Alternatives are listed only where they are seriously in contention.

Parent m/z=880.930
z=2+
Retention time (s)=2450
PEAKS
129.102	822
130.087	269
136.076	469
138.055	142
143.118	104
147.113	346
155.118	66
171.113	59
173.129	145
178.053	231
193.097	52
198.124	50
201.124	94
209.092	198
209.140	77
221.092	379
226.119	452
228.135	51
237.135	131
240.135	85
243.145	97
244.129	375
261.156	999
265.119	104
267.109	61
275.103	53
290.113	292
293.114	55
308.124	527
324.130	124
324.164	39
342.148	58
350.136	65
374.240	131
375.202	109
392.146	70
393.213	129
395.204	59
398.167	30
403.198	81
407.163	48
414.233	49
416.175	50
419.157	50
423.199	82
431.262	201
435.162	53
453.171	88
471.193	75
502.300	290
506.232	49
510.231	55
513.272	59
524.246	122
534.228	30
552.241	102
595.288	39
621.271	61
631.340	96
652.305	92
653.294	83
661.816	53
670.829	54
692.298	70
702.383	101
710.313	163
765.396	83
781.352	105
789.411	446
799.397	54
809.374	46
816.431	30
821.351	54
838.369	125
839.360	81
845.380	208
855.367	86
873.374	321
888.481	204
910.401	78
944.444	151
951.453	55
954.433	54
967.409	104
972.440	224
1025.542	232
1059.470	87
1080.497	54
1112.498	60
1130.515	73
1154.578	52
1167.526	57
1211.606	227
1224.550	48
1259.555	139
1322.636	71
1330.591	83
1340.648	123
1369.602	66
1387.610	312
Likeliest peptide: YGSIEGEHVSAEAGINK
Match confidence: 99%
PTMs: none | Chemical formula: C75H117N21O28 | Theoretical neutral mass: 1759.8377 Da | Share of listed intensity explained: 72% | Source protein: dITP/XTP pyrophosphatase (TDE_2271, Q73KE7) | Location: 86-102 | Species: Treponema denticola | Observed mass: 1759.845 Da
Interpreted peaks: 147.113 y(1) +K; 261.156 y(2) +N; 374.240 y(3) +I; 431.262 y(4) +G; 502.300 y(5) +A; 631.340 y(6) +E; 702.383 y(7) +A; 789.411 y(8) +S; 395.204 y(8)^2; 888.481 y(9) +V; 1025.542 y(10) +H; 513.272 y(10)^2; 1154.578 y(11) +E; 1211.606 y(12) +G; 1340.648 y(13) +E; 670.829 y(13)^2; 799.397 y(16)^2 +GSI; 221.092 b(2) +YG; 308.124 b(3) +S; 873.374 b(8); 972.440 b(9) +V; 1059.470 b(10) +S; 1130.515 b(11) +A; 1259.555 b(12) +E; 1330.591 b(13) +A; 1387.610 b(14) +G; 129.102 y(1)-18; 130.087 y(1)-17; 243.145 y(2)-18; 244.129 y(2)-17; 414.233 y(4)-17; 1322.636 y(13)-18; 661.816 y(13)-18^2; 290.113 b(3)-18; 403.198 b(4)-18; 855.367 b(8)-18; 954.433 b(9)-18; 1112.498 b(11)-18; 621.271 b(12)-18^2; 1369.602 b(14)-18; 193.097 a(2); 845.380 a(8); 944.444 a(9); 143.118 internal GI-28; 171.113 internal GI; 173.129 internal SI-28; 201.124 internal SI; 209.140 internal HV-28; 228.135 internal IN; 237.135 internal HV; 267.109 internal EH; 324.130 internal GEH; 324.164 internal HVS; 423.199 internal GEHV; 453.171 internal EGEH; 136.076 Imm-Y

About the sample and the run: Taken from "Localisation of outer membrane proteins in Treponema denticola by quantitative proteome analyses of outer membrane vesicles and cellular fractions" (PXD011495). Sample: Treponema denticola ATCC 35405. The sample: strain: ATCC 35405. Protease: trypsin. Instrument = Q Exactive; fragmentation = HCD.